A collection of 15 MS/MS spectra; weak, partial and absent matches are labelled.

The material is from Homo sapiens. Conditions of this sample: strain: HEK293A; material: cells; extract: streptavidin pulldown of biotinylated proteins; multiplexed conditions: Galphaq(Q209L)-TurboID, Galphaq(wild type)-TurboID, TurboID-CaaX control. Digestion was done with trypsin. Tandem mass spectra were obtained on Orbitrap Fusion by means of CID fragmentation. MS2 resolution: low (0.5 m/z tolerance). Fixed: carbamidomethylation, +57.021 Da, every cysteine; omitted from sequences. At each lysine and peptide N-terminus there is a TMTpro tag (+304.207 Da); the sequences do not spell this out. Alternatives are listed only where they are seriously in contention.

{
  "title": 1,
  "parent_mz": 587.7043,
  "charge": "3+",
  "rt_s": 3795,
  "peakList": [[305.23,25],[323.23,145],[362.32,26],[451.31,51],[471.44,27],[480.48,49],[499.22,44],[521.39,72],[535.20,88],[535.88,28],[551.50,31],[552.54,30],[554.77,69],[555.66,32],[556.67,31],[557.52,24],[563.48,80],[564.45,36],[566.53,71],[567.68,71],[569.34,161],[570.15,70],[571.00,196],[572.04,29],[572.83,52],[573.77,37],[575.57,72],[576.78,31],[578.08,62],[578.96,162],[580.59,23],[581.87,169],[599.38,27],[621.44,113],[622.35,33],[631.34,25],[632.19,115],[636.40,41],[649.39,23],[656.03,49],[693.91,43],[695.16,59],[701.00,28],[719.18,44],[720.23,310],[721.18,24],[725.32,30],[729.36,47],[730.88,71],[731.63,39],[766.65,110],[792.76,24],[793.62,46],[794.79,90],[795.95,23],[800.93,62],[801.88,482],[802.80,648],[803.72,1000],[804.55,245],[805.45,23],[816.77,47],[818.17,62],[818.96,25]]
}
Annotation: 451.31 (y1), 571.00 (y5²⁺), 621.44 (b2), 720.23 (b3), 581.87 (prec-H2O³⁺), 622.35 (b2 13C), 721.18 (b3 13C)
Suggested sequence: CRVAKSK, unlikely, 35% / something else, likely, 65%

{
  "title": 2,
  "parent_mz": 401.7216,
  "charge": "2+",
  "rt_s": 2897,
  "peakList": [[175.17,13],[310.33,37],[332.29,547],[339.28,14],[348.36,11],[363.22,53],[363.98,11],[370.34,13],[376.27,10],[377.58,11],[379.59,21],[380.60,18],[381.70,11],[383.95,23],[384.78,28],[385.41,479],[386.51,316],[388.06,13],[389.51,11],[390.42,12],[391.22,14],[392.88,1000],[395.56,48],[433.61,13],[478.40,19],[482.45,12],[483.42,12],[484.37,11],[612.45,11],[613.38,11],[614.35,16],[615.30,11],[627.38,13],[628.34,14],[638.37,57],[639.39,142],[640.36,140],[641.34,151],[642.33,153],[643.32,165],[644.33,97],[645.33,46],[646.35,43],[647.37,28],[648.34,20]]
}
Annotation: -
Suggested sequence: unknown

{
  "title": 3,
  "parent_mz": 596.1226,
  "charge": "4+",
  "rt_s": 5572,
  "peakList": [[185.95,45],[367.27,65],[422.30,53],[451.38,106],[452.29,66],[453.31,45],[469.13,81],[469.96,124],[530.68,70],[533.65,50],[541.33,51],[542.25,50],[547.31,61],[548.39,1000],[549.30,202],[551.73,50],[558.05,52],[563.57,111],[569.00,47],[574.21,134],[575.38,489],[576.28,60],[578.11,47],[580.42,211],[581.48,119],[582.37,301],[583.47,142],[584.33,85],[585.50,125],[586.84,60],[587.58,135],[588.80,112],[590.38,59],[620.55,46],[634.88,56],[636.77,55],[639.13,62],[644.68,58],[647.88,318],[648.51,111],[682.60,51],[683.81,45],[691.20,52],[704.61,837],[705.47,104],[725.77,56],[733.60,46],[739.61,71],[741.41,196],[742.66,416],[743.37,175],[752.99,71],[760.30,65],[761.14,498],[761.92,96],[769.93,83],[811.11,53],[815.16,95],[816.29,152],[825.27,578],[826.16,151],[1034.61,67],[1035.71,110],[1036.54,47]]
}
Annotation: 451.38 (y1), 548.39 (y2), 704.61 (y3), 811.11 (y12²⁺), 648.51 (b3), 743.37 (b4-H2O), 620.55 (a3), 549.30 (y2 13C), 705.47 (y3 13C)
Suggested sequence: TQNLAALLHAIARRPK, possible, 55% / something else, possible, 45%

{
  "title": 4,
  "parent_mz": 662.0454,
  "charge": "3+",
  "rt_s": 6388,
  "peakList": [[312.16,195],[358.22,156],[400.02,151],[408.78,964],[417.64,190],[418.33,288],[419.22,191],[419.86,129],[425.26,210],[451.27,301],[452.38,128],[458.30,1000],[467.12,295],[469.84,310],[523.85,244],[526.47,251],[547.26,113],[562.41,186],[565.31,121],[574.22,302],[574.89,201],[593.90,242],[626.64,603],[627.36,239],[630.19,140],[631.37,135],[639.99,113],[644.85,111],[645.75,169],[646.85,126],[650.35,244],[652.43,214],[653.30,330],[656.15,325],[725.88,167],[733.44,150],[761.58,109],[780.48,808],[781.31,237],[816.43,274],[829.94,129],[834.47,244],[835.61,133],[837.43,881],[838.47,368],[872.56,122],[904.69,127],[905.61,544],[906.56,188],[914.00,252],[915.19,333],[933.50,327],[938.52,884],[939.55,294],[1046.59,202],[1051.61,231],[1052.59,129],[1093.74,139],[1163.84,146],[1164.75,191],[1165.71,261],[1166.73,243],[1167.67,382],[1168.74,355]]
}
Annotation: -
Suggested sequence: no reliable match

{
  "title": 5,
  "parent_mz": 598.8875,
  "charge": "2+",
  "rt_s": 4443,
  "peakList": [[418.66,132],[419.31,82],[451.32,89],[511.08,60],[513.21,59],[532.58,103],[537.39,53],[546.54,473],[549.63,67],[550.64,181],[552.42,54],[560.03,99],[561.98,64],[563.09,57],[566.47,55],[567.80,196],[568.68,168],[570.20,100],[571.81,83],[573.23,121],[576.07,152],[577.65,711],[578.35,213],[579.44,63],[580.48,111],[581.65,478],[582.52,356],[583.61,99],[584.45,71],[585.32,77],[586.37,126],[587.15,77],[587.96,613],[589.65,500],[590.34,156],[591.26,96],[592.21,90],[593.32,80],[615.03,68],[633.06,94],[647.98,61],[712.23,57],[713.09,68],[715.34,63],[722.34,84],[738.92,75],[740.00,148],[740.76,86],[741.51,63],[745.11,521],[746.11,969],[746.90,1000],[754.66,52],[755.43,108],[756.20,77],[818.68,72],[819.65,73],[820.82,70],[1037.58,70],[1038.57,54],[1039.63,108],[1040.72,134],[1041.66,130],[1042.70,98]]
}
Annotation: -
Suggested sequence: unknown

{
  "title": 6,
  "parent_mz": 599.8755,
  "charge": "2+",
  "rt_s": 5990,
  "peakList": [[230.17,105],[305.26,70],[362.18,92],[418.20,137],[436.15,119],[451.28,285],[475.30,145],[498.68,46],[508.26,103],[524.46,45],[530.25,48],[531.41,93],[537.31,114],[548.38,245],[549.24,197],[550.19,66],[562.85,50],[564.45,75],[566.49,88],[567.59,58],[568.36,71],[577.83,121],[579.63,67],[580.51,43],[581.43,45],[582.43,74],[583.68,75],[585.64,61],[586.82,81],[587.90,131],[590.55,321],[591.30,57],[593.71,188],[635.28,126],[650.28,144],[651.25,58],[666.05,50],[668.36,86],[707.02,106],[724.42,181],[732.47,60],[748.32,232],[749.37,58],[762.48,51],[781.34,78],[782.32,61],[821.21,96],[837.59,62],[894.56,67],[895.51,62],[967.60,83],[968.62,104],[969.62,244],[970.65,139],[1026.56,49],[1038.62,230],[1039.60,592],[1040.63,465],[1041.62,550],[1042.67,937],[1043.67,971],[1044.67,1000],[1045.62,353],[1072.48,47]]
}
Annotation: 967.60 (b5), 418.20 (y3 or b1), 531.41 (b2 or y4), 650.28 (b3-H2O or y5-H2O), 668.36 (y5 or b3), 590.55 (prec-H2O²⁺)
Suggested sequence: LLHLWGR, possible, 45% / something else, possible, 55%

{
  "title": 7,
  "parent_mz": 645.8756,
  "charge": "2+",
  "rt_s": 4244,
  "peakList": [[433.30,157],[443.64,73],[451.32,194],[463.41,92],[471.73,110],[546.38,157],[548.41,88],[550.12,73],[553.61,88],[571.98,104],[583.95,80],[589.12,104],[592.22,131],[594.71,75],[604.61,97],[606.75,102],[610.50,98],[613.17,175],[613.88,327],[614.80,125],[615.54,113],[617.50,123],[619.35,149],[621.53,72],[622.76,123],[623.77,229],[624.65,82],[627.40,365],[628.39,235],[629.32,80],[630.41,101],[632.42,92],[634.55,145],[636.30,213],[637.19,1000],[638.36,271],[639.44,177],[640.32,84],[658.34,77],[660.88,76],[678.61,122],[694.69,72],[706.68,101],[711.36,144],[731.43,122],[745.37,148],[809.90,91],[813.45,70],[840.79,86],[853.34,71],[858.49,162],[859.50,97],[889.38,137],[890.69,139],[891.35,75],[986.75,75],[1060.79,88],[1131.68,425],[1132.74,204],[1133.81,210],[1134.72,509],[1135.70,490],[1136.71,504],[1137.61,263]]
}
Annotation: 745.37 (y7), 858.49 (y8), 433.30 (b1), 546.38 (b2), 617.50 (b3), 731.43 (b4), 637.19 (prec-H2O²⁺)
Suggested sequence: QLANQTVGR, likely, 65% / something else, unlikely, 35%

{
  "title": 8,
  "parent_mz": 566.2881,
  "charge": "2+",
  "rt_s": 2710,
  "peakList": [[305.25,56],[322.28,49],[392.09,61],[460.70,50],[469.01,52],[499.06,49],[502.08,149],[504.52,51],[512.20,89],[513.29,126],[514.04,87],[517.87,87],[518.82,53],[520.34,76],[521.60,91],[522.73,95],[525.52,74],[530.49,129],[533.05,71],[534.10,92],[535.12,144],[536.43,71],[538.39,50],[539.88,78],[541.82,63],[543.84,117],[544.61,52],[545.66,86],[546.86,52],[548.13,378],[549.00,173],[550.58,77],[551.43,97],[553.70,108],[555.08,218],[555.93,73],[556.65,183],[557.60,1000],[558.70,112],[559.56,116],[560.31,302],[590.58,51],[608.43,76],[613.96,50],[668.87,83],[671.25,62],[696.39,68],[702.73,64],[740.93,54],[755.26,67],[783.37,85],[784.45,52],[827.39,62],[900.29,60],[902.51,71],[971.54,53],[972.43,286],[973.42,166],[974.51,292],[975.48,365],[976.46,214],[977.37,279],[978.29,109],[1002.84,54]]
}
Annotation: -
Suggested sequence: unknown

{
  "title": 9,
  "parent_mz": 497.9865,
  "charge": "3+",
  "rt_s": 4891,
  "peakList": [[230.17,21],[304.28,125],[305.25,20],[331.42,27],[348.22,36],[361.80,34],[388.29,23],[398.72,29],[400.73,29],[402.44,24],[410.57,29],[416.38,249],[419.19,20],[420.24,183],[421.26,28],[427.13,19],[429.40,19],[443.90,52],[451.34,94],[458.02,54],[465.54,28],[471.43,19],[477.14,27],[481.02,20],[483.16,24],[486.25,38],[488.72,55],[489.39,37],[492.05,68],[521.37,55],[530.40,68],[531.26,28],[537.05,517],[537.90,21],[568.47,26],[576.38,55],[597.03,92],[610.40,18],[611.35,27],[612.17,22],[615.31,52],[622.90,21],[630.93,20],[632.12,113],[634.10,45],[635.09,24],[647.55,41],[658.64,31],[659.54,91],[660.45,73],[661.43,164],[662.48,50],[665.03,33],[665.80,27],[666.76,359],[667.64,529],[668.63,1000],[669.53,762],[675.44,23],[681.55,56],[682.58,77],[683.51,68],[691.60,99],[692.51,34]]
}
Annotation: 451.34 (y1), 661.43 (y3), 537.05 (y7²⁺), 420.24 (b1), 576.38 (b3), 675.44 (b4), 416.38 (b5²⁺), 421.26 (b1 13C), 662.48 (y3 13C)
Suggested sequence: DGVVRPLK, possible, 60% / something else, possible, 40%

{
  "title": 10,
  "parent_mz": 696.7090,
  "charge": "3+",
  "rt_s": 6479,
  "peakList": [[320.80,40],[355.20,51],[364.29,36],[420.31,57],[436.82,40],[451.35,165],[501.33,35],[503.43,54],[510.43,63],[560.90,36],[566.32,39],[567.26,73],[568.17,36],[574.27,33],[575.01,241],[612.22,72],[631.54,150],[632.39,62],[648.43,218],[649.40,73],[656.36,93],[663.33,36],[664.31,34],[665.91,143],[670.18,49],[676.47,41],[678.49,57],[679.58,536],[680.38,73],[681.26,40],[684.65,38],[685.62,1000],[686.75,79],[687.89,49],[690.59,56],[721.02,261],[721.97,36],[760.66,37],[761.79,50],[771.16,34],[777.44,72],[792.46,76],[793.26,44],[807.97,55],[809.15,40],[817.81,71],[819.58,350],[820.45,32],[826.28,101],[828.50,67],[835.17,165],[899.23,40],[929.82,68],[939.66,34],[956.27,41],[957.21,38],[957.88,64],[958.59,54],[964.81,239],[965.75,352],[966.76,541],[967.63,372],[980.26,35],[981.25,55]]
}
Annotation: 451.35 (y1), 566.32 (y2), 792.46 (y4), 656.36 (y8²⁺), 721.02 (y9²⁺), 835.17 (y11²⁺), 420.31 (b1), 648.43 (b3), 777.44 (b4), 819.58 (b11²⁺), 826.28 (y11-H2O²⁺ or y11-NH3²⁺), 649.40 (b3 13C), 793.26 (y4 13C)
Suggested sequence: DLDELSRYPEDK, likely, 80% / something else, unlikely, 20%

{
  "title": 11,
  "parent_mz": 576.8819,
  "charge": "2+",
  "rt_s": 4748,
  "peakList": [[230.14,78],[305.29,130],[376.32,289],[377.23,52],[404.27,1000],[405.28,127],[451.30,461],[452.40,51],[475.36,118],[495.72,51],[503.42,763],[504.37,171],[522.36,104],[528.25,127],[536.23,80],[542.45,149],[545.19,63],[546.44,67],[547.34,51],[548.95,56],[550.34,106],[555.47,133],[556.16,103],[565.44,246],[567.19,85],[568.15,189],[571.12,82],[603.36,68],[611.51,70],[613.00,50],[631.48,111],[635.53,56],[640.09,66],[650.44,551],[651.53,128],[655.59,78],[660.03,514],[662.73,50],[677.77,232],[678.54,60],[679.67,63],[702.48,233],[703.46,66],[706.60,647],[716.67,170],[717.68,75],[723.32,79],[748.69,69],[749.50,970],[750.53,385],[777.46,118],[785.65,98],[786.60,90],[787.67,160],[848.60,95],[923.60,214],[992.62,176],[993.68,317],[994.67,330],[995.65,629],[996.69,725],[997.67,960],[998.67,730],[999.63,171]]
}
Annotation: -
Suggested sequence: none found

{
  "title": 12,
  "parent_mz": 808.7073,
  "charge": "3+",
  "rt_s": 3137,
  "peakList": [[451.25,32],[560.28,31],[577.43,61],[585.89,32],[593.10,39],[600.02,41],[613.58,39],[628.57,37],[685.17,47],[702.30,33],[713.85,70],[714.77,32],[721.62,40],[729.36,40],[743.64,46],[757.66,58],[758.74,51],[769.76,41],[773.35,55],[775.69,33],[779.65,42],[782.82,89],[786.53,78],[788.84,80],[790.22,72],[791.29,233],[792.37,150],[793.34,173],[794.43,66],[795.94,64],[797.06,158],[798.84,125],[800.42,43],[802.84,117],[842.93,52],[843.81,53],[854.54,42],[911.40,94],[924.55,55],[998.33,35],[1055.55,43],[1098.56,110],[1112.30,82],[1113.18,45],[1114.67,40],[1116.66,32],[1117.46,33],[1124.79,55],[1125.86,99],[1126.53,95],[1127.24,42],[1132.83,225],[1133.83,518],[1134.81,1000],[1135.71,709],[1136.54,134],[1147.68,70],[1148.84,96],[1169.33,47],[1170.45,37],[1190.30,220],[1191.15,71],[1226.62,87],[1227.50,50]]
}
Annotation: -
Suggested sequence: unassigned

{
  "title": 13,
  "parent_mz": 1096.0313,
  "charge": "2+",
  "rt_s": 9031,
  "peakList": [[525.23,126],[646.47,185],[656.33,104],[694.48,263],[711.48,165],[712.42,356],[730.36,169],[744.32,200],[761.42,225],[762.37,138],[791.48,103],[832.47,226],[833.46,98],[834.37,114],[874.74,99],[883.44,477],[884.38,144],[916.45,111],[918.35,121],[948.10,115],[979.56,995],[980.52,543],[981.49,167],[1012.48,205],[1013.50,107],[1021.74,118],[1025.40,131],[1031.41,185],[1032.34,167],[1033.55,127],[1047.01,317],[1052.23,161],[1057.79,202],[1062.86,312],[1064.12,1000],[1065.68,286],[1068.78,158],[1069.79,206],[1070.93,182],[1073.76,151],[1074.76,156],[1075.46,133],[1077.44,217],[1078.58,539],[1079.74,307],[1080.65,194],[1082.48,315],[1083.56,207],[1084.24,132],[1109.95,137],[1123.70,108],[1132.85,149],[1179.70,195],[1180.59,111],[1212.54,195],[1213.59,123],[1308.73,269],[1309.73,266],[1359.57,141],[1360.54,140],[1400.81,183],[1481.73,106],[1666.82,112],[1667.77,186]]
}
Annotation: -
Suggested sequence: unidentified

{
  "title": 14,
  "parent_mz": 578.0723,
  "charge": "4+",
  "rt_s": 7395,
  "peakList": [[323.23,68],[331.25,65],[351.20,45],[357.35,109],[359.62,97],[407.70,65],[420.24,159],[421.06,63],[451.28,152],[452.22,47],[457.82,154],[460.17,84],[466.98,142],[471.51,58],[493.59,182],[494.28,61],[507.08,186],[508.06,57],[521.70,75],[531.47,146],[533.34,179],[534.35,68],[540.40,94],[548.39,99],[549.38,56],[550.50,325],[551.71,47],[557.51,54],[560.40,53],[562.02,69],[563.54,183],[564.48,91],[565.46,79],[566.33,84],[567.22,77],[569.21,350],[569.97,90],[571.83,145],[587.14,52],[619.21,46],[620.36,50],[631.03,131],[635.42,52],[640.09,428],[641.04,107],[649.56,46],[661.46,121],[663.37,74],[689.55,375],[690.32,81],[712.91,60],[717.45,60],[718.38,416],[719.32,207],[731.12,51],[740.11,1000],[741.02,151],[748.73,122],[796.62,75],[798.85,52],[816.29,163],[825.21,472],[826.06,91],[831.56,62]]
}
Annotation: -
Suggested sequence: unknown

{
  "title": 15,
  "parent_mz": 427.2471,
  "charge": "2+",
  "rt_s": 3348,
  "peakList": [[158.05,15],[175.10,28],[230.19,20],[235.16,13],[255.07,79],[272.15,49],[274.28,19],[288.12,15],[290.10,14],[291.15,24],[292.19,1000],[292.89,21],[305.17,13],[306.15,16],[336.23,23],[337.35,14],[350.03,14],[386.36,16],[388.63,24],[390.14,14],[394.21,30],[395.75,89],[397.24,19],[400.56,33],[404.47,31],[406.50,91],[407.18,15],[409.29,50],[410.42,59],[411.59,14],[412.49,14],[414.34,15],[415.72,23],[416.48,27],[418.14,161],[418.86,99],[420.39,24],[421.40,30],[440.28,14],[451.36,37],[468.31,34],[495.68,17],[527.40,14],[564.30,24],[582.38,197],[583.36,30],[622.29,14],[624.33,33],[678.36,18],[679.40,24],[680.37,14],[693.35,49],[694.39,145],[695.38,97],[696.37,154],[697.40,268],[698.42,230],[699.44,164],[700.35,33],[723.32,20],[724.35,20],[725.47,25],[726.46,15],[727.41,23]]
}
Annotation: -
Suggested sequence: unknown